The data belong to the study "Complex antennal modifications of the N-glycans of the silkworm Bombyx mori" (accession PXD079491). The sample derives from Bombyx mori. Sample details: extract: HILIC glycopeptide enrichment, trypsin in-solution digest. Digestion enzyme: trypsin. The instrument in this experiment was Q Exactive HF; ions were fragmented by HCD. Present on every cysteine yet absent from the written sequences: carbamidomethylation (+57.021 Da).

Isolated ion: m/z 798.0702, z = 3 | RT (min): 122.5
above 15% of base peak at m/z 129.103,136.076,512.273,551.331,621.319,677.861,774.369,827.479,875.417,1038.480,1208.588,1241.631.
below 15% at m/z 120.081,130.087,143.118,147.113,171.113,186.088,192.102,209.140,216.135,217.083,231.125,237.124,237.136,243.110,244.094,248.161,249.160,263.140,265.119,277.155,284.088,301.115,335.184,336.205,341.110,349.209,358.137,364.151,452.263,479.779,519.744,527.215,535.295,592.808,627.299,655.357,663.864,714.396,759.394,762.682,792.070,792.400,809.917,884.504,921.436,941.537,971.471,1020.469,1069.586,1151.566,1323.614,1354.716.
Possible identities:
- SKHVVYLGGQDGIYTFDYTTK (confidence 0.99)
Molecular formula: C110H162N26O34
Precursor mass error: +5.9 ppm
From protein: Ommochrome-binding protein-like (A0A8R2QZG2)
Location: 105-125
Measured neutral mass: 2391.189 Da
Residues the ladder does not order: S1-K2, H3-V4, G9-Q10
Fragment assignments: 1038.480 y8; 136.076 immonium Y; 875.417 y7; 677.861 b13++; 774.369 y6; 621.319 b12++; 129.103 y1-H2O; 551.331 b5; 1208.588 y10; 827.479 b7; 1241.631 b12; 512.273 y4; 792.400 p-H2O+++ M+1; 759.394 b14++; 592.808 b11++; 349.209 y3; 1323.614 y11; 627.299 y5; 714.396 b6; 452.263 b4; 120.081 immonium F; 147.113 y1; 249.160 internal YL-CO; 248.161 y2; 1354.716 b13; 792.070 p-H2O+++; 1151.566 y9; 143.118 internal LG-CO; 535.295 b10++; 884.504 b8; 1020.469 y8-H2O; 265.119 internal YT; 527.215 internal YTFD; 216.135 b2; 130.087 y1-NH3; 358.137 internal GGQD; 237.124 internal YT-CO; 809.917 b15++; 335.184 b3-H2O; 921.436 y16++; 186.088 internal GQ; 237.136 internal HV; 519.744 y8++; 277.155 internal YL; 209.140 internal HV-CO; 243.110 internal GGQ; 364.151 internal TFD; 1069.586 b10; 244.094 internal QD; 336.205 internal HVV; 301.115 internal GQD; 171.113 internal LG; 263.140 internal VY